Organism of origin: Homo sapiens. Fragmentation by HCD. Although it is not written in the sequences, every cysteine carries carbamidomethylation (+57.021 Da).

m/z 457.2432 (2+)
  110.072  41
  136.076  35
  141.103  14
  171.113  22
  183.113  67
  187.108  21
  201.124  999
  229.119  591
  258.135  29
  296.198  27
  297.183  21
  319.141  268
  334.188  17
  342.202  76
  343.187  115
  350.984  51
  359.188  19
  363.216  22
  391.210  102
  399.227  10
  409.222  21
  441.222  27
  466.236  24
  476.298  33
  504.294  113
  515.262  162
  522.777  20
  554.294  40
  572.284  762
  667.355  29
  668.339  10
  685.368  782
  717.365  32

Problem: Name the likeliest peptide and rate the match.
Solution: DLLGPVHY (95%)

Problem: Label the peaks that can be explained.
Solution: 110.072 imm H | 136.076 imm Y | 171.113 internal LG | 201.124 a2 | 229.119 b2 | 258.135 y4++ | 319.141 y2 | 334.188 internal PVH | 342.202 b3 | 343.187 y6++ | 391.210 internal GPVH | 399.227 b4 | 515.262 y4 | 572.284 y5 | 685.368 y6

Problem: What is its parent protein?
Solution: Protein HIRA (HIRA, P54198), residues 961 to 968.

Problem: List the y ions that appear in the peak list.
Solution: y2, y4, y5 and y6.

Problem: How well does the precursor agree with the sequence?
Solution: Expected m/z 457.2425; deviation +1.5 ppm.